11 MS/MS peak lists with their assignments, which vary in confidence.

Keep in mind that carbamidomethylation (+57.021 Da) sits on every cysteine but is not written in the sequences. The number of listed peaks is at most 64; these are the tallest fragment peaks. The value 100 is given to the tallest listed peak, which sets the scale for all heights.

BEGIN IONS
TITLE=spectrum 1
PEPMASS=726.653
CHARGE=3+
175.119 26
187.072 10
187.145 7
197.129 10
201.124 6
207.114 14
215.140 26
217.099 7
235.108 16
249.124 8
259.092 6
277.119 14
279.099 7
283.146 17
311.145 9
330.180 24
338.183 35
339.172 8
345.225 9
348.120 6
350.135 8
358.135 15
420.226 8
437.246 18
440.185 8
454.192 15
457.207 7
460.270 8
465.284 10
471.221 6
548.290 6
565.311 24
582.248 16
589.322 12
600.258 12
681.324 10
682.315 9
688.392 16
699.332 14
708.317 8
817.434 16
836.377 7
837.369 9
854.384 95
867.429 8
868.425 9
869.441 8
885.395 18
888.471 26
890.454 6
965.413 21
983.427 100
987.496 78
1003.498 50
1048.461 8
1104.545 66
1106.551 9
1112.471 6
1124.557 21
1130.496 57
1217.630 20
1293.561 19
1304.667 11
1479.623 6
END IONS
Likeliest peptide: EINDQVGEYFEECQVYR, probability 99%
Elemental formula: C94H136N24O34S | Observed mass: 2176.937 Da
Interpreted peaks:
- 175.119: y1
- 187.072: internal GE
- 215.140: a2
- 249.124: internal FE-28
- 259.092: internal EE
- 277.119: internal FE
- 338.183: y2
- 350.135: internal GEY
- 358.135: internal NDQ
- 420.226: y3-17
- 440.185: internal EYF
- 454.192: b4-18
- 457.207: internal NDQV
- 471.221: internal INDQ
- 565.311: y4
- 582.248: b5-18
- 600.258: b5
- 681.324: b6-18
- 699.332: b6
- 708.317: y5-17
- 836.377: y6-18
- 854.384: y6
- 885.395: b8
- 965.413: y7-18
- 983.427: y7
- 1048.461: b9
- 1130.496: y8
- 1293.561: y9
- 1479.623: y11

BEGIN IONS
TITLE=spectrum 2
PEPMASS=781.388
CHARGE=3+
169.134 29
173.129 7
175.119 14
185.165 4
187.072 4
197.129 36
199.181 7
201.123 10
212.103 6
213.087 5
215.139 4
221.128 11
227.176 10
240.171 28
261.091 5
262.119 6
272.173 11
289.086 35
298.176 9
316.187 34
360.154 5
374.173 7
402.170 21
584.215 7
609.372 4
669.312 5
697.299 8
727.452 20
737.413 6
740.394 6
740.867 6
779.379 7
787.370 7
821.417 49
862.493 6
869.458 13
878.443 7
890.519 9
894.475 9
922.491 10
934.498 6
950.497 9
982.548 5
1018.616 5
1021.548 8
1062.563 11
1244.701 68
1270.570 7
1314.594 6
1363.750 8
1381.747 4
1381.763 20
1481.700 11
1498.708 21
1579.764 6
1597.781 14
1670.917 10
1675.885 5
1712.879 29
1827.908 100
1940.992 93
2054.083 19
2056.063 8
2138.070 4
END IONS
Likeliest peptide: TFSDQWGLHNQLAVFNPAPVT, probability 60% / another sequence or form, probability 40%
Observed mass: 2341.142 Da
Interpreted peaks:
- 201.123: y2-18
- 221.128: a2
- 298.176: y3-18
- 316.187: y3
- 1314.594: b11
- 1481.700: b13-17
- 1498.708: b13
- 1579.764: b14-18
- 1597.781: b14

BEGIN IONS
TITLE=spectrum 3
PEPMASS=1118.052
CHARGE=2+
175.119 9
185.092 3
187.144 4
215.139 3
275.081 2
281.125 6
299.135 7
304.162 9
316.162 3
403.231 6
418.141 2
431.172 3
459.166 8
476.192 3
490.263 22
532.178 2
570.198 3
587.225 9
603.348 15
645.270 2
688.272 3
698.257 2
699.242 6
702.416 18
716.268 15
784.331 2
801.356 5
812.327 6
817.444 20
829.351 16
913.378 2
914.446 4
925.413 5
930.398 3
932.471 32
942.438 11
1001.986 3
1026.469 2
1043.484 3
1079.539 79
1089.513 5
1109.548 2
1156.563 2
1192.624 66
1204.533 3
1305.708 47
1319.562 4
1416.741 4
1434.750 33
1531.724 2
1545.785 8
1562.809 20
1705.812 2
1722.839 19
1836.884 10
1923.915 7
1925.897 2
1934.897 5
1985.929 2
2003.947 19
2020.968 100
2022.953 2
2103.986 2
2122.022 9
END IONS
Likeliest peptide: LTPSNCQELLFDDVLSVER, probability 99%
Elemental formula: C96H155N25O34S | Observed mass: 2234.089 Da
Interpreted peaks:
- 175.119: y1
- 185.092: internal PS
- 187.144: a2
- 215.139: b2
- 275.081: internal NC
- 281.125: internal PSN-18
- 299.135: internal PSN
- 304.162: y2
- 403.231: y3
- 418.141: internal CQE
- 459.166: internal PSNC
- 490.263: y4
- 587.225: internal PSNCQ
- 603.348: y5
- 702.416: y6
- 716.268: internal PSNCQE
- 784.331: b7-17
- 801.356: b7
- 817.444: y7
- 913.378: b8-17
- 930.398: b8
- 932.471: y8
- 1001.986: y17-18^2
- 1043.484: b9
- 1079.539: y9
- 1109.548: precursor-17^2
- 1156.563: b10
- 1192.624: y10
- 1305.708: y11
- 1416.741: y12-18
- 1434.750: y12
- 1545.785: y13-17
- 1562.809: y13
- 1705.812: y14-17
- 1722.839: y14
- 1836.884: y15
- 1923.915: y16
- 2003.947: y17-17
- 2020.968: y17
- 2122.022: y18

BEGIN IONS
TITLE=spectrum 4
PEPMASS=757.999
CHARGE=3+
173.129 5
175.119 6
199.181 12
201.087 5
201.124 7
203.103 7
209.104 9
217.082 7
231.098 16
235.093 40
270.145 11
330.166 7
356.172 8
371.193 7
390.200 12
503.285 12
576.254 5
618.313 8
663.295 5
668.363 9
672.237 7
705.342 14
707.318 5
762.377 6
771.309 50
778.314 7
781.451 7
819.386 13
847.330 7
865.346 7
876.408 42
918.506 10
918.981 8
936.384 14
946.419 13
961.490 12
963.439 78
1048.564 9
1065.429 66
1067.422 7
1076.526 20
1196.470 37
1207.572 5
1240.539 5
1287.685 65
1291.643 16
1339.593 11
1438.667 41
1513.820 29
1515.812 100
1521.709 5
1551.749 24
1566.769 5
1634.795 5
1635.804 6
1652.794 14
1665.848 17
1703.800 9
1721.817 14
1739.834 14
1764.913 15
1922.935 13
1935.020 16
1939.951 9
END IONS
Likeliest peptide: AHFGYSDSAEMLSGNSDLNEK, probability 99%
Elemental formula: C95H142N26O37S | Observed mass: 2270.975 Da
Interpreted peaks:
- 209.104: b2
- 356.172: b3
- 390.200: y3
- 503.285: y4
- 576.254: b5
- 618.313: y5
- 663.295: b6
- 705.342: y6
- 778.314: b7
- 819.386: y7
- 847.330: b8-18
- 865.346: b8
- 876.408: y8
- 936.384: b9
- 946.419: y9-17
- 963.439: y9
- 1065.429: b10
- 1076.526: y10
- 1196.470: b11
- 1207.572: y11

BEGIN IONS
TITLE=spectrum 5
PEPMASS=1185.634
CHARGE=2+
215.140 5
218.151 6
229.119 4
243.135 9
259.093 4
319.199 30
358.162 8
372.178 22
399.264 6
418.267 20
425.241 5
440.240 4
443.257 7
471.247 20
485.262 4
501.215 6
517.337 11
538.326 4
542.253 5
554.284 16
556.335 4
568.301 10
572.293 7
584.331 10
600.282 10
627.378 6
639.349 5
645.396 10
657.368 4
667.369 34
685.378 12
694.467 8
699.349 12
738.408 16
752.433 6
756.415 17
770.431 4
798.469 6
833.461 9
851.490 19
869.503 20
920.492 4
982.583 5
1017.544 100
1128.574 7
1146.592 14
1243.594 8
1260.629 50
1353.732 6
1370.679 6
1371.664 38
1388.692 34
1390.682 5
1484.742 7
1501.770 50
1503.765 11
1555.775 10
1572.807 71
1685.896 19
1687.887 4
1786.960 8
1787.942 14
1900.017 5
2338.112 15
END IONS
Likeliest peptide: IEEVLTLALQNEPSGMQVVTAK, probability 99%
Elemental formula: C103H176N26O35S | Observed mass: 2369.253 Da
Interpreted peaks:
- 215.140: a2
- 218.151: y2
- 229.119: internal EV
- 243.135: b2
- 259.093: internal EE
- 319.199: y3
- 358.162: internal EEV
- 372.178: b3
- 399.264: internal LTLA
- 418.267: y4
- 471.247: b4
- 501.215: internal PSGMQ
- 517.337: y5
- 556.335: a5
- 584.331: b5
- 600.282: internal PSGMQV
- 645.396: y6
- 667.369: b6-18
- 685.378: b6
- 798.469: b7
- 833.461: y8
- 851.490: b8-18
- 869.503: b8
- 920.492: y9
- 982.583: b9
- 1017.544: y10
- 1128.574: y11-18
- 1146.592: y11
- 1243.594: y12-17
- 1260.629: y12
- 1353.732: b12
- 1370.679: y13-18
- 1371.664: y13-17
- 1388.692: y13
- 1484.742: y14-17
- 1501.770: y14
- 1555.775: y15-17
- 1572.807: y15
- 1685.896: y16
- 1786.960: y17
- 1900.017: y18

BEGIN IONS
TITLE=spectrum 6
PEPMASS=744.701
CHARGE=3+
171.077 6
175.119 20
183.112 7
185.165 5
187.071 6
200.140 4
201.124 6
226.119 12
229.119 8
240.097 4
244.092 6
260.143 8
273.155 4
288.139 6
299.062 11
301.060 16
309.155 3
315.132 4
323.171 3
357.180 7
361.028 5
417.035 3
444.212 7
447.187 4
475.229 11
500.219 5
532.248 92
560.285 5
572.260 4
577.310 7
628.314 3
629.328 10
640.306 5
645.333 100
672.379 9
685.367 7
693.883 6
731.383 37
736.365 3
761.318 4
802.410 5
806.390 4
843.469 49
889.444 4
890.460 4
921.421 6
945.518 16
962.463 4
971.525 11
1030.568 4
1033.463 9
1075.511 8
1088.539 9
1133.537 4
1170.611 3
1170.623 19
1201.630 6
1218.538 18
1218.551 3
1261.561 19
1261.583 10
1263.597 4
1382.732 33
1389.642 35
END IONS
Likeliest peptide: LDQSGKPYADGEQVVIGGNER, probability 99%
Elemental formula: C94H150N28O35 | Observed mass: 2231.081 Da
Interpreted peaks:
- 175.119: y1
- 187.071: internal AD
- 201.124: a2
- 229.119: b2
- 244.092: internal DQ
- 273.155: internal SGK
- 315.132: internal GEQ
- 323.171: y6^2
- 357.180: b3
- 444.212: b4
- 447.187: internal PYAD
- 475.229: y4
- 532.248: y5
- 628.314: y6-17
- 629.328: b6
- 645.333: y6
- 843.469: y8
- 889.444: b8
- 971.525: y9
- 1075.511: b10
- 1261.561: b12
- 1389.642: b13

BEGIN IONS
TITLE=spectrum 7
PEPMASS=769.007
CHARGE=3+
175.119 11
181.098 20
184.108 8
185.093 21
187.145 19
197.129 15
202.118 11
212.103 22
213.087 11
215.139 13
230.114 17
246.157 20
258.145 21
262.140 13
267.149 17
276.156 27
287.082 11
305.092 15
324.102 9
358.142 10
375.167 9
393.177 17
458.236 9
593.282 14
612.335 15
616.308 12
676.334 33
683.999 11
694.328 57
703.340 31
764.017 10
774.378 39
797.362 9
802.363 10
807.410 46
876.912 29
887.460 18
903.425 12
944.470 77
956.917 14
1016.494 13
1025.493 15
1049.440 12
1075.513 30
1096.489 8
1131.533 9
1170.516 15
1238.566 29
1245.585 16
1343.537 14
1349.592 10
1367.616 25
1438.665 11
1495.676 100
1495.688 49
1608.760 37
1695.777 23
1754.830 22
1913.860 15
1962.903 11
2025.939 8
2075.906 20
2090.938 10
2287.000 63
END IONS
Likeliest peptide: QTYCGSIGAEYMHITSTEEK, probability 99%
Elemental formula: C97H149N25O36S2 | Observed mass: 2303.999 Da
Interpreted peaks:
- 187.145: internal IT-28
- 197.129: internal IT-18
- 202.118: a2
- 212.103: b2-18
- 213.087: b2-17
- 215.139: internal IT
- 230.114: b2
- 258.145: y2-18
- 276.156: y2
- 287.082: internal CGS-18
- 305.092: internal CGS
- 324.102: internal YC
- 375.167: b3-18
- 393.177: b3
- 593.282: y5
- 694.328: y6
- 807.410: y7
- 876.912: y16^2
- 944.470: y8
- 1049.440: b10-18
- 1075.513: y9
- 1238.566: y10
- 1343.537: b12-18
- 1367.616: y11
- 1438.665: y12
- 1495.676: y13
- 1608.760: y14
- 1695.777: y15
- 2075.906: y18

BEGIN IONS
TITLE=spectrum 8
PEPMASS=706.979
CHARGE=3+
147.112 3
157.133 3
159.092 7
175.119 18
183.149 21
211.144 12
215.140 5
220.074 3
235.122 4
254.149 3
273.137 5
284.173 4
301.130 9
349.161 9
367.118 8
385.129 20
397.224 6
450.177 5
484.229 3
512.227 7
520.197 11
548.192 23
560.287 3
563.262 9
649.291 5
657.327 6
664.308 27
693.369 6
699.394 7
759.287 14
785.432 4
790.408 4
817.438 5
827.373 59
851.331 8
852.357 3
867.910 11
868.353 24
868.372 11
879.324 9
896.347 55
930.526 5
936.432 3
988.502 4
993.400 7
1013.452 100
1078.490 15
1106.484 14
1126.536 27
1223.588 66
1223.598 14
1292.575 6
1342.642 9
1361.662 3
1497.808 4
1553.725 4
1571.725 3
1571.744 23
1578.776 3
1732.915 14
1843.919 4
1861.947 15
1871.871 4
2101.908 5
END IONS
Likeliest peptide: CSHYPNHPLWYTLCDR, probability 99%
Elemental formula: C94H131N27O26S2 | Observed mass: 2117.915 Da
Interpreted peaks:
- 159.092: imm W
- 175.119: y1
- 183.149: internal PL-28
- 211.144: internal PL
- 215.140: internal TL
- 220.074: a2
- 273.137: internal HY-28
- 301.130: internal HY
- 349.161: internal PNH
- 367.118: b3-18
- 385.129: b3
- 397.224: internal PLW
- 450.177: y3
- 512.227: internal HYPN
- 520.197: a4
- 548.192: b4
- 560.287: internal PLWY
- 563.262: y4
- 664.308: y5
- 759.287: b6
- 827.373: y6
- 867.910: y13^2
- 868.353: a7
- 879.324: b7-17
- 896.347: b7
- 936.432: y14^2
- 993.400: b8
- 1013.452: y7
- 1078.490: a9
- 1106.484: b9
- 1126.536: y8
- 1223.588: y9
- 1292.575: b10
- 1342.642: y10-18
- 1553.725: y12-18
- 1571.744: y12
- 1871.871: y14

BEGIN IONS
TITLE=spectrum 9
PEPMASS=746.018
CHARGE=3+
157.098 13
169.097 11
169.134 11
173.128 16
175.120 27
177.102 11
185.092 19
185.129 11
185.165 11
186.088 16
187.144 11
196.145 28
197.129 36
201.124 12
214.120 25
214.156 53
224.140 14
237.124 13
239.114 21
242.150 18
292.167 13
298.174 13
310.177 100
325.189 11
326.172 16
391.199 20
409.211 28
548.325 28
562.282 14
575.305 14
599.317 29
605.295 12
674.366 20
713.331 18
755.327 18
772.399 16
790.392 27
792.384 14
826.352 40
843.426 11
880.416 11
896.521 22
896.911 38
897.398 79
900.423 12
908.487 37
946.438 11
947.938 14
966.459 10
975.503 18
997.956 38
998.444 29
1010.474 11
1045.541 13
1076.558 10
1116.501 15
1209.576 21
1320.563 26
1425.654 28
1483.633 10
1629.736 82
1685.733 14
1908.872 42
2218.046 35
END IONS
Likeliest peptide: QITTYGFSEDADVRVEDYK, probability 90%
Elemental formula: C98H146N24O36 | Observed mass: 2235.032 Da
Interpreted peaks:
- 214.156: a2
- 224.140: b2-18
- 242.150: b2
- 292.167: y2-18
- 310.177: y2
- 325.189: b3-18
- 326.172: b3-17
- 605.295: y10^2
- 713.331: y12^2
- 792.384: b14^2
- 880.416: b8-18
- 896.911: y15^2
- 908.487: y7
- 997.956: y17^2
- 1209.576: y10
- 1425.654: y12
- 1629.736: y14
- 1908.872: b17-18

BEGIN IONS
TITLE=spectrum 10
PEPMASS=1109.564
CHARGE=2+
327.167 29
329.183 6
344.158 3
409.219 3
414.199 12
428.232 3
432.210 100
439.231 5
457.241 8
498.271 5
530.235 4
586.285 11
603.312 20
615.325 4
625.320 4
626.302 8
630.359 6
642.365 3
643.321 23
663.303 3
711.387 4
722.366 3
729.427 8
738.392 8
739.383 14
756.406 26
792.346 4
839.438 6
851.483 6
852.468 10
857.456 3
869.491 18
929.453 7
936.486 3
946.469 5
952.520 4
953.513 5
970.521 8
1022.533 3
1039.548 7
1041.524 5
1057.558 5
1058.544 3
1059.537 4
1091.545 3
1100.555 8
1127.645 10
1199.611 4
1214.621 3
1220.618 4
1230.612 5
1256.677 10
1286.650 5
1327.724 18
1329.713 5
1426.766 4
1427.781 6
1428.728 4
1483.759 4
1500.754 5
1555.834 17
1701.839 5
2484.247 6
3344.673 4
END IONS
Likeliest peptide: DYLDGVEVAEGELVVLENVR, probability 90%
Elemental formula: C97H156N24O35 | Observed mass: 2217.113 Da
Interpreted peaks:
- 630.359: y5
- 663.303: b6
- 729.427: y6
- 792.346: b7
- 970.521: y18^2
- 1100.555: precursor-18^2
- 1127.645: y10
- 1256.677: y11
- 1327.724: y12
- 1555.834: y14

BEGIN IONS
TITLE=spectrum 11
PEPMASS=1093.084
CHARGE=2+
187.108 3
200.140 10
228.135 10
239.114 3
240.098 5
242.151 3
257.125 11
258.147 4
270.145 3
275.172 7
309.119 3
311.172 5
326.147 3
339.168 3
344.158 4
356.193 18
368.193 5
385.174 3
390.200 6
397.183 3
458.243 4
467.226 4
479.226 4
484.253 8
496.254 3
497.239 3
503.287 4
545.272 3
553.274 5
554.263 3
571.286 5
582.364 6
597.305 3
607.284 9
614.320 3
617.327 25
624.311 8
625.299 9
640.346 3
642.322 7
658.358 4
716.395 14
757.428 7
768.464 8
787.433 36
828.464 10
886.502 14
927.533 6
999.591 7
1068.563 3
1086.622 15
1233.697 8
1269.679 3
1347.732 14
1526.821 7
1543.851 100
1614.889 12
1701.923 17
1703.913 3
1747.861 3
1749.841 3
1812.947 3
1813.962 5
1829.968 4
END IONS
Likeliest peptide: NLQQSAPVNFSLVAVNLDQK, probability 99%
Elemental formula: C96H157N27O31 | Observed mass: 2184.153 Da
Interpreted peaks:
- 200.140: a2
- 228.135: b2
- 242.151: internal LQ
- 257.125: internal QQ
- 258.147: y2-17
- 275.172: y2
- 311.172: internal PVN
- 326.147: internal QQS-18
- 339.168: b3-17
- 344.158: internal QQS
- 356.193: b3
- 390.200: y3
- 458.243: internal PVNF
- 467.226: b4-17
- 484.253: b4
- 503.287: y4
- 545.272: internal PVNFS
- 553.274: b5-18
- 554.263: b5-17
- 571.286: b5
- 617.327: y5
- 624.311: b6-18
- 625.299: b6-17
- 642.322: b6
- 658.358: internal PVNFSL
- 716.395: y6
- 787.433: y7
- 886.502: y8
- 999.591: y9
- 1086.622: y10
- 1233.697: y11
- 1347.732: y12
- 1526.821: y14-17
- 1543.851: y14
- 1614.889: y15
- 1701.923: y16
- 1812.947: y17-17
- 1813.962: y17-17 iso1
- 1829.968: y17

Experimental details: The sample was prepared from Enterobacter cloacae. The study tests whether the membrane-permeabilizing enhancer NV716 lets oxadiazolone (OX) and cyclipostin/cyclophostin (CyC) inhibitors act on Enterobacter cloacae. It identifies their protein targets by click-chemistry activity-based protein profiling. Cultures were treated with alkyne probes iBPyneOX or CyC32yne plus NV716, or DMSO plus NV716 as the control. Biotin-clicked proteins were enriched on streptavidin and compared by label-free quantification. Protease: trypsin. Source instrument: Q Exactive Plus. Where isotope peaks gave a fragment's charge, it was converted to its singly charged m/z.